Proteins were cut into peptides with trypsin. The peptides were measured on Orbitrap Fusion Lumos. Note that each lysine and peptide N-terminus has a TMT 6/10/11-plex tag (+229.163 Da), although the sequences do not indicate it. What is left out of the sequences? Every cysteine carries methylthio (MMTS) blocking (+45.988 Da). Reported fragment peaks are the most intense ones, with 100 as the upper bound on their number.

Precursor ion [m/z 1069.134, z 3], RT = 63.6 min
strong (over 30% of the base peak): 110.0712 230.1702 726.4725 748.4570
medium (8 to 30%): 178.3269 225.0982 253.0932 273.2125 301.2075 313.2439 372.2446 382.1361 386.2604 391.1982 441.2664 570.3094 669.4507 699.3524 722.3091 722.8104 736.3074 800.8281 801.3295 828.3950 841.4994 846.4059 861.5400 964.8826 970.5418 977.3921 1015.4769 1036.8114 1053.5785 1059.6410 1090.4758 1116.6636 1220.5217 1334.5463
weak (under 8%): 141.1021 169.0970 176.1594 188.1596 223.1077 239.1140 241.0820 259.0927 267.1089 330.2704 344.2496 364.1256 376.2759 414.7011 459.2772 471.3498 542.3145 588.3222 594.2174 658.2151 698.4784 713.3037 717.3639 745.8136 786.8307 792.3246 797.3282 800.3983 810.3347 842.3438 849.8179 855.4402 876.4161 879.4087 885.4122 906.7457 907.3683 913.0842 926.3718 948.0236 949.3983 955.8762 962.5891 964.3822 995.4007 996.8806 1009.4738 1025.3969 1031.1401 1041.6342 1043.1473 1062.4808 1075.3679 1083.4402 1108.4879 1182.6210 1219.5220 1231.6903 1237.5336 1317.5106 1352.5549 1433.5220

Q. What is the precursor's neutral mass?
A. The calculation (m/z − 1.00728) × 3 returns 3204.380 Da.

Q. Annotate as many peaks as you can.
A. y(2) +FG (223.1077), y(4) +PA (391.1982), y(5) +K (748.4570), y(6) +L (861.5400), y(7) +T (962.5891), y(8) +P (1059.6410), y(9) +G (1116.6636), y(10) +D (1231.6903), y(16)^2 (1009.4738), b(1) +A (301.2075), b(2) +A (372.2446), b(5) +S(ph)EE (797.3282), b(6) +E (926.3718), b(7) +C (1075.3679), b(12)^2 (849.8179), y(8)-H2O (1041.6342), b(3)-H3PO4 (441.2664), b(4)-H3PO4 (570.3094), b(5)-H3PO4 (699.3524), b(6)-H3PO4 (828.3950), b(7)-H3PO4 (977.3921), b(8)-H3PO4 (1090.4758), b(9)-H3PO4 (1219.5220), b(10)-H3PO4 (1334.5463), b(11)-H3PO4^2 (736.3074), b(12)-H3PO4^2 (800.8281), a(1) (273.2125), a(2) (344.2496), internal-PA-CO (141.1021), internal-PA (169.0970), internal-DH-CO (225.0982), internal-HE-CO (239.1140), internal-EE-H2O (241.0820), internal-DH (253.0932), internal-EE (259.0927), internal-HE (267.1089), internal-EDH-H2O (364.1256), internal-EDH (382.1361), internal-LK (471.3498), internal-PTLK (669.4507), immonium H (110.0712), tag ion (230.1702), b(12)-H3PO4^2 iso1 (801.3295), b(9)-H3PO4 iso1 (1220.5217)

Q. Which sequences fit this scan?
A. {"AAS(ph)EEECLEDHEM(ox)EDGPTLKPAFG": 0.99}

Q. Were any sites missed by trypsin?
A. No.

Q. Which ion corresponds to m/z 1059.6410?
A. Ion y(8) is the peak at m/z 1059.6410: the last 8 residues (PTLKPAFG), charge 1+.

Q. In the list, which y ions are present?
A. y2, y4, y5, y6, y7, y8, y9, y10 and y16.